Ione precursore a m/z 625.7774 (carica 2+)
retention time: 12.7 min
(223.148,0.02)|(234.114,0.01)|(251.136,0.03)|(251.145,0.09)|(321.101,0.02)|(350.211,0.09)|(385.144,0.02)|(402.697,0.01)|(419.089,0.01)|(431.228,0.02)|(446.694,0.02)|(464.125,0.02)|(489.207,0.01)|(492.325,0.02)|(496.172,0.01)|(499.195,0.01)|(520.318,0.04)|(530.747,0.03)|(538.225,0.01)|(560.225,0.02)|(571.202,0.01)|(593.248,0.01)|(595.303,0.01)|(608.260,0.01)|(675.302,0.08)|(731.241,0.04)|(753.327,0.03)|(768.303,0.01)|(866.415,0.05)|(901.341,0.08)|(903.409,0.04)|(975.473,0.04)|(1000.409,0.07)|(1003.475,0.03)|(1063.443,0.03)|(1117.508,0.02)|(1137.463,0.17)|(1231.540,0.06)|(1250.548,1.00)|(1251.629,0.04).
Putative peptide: LHVGIC[+57.0215]GEHGGD
Confidence in the match: very high
Lower-ranked matches: nothing close
Mods: carbamidomethylation on C6
Formula: C51H79N17O18S
Theoretical neutral mass: 1249.5510 Da
Error: -8.6 ppm
Intensity explained: 78%
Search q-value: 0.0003
Neutral mass: 1249.540 Da
Identified fragments:
- 251.15: b2
- 350.21: b3
- 385.14: y4
- 492.33: a5
- 496.17: y5-H2O
- 520.32: b5
- 530.75: b10 2+
- 560.23: y11-H2O 2+
- 571.20: y6
- 731.24: y7
- 866.42: b8
- 901.34: y9
- 975.47: a9
- 1000.41: y10
- 1003.48: b9
- 1117.51: b11
- 1137.46: y11
- 1250.55: precursor

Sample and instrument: The digestion used trypsin.